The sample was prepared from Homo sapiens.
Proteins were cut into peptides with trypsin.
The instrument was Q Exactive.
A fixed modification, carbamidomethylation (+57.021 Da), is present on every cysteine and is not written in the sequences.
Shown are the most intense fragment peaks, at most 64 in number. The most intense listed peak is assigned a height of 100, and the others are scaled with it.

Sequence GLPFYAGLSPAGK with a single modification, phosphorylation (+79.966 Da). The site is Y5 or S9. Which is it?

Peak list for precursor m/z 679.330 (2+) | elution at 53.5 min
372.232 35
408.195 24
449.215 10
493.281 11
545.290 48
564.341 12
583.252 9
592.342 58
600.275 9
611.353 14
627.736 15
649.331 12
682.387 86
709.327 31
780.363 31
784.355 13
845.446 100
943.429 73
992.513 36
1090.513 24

The peptide is GLPFYAGLS(ph)PAGK; the site is S9. Checked against b6 at 649.331, y7 at 709.327 and y8 at 780.363: S9 fits, no fit for Y5.

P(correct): 99%
Peak assignments: y9-98 = 845.446, y8-98 = 682.387, y9 = 943.429, y11-98^2 = 545.290, y10-98 = 992.513, y4 = 372.232, y7 = 709.327, y8 = 780.363, y10 = 1090.513, y7-98 = 611.353, b6 = 649.331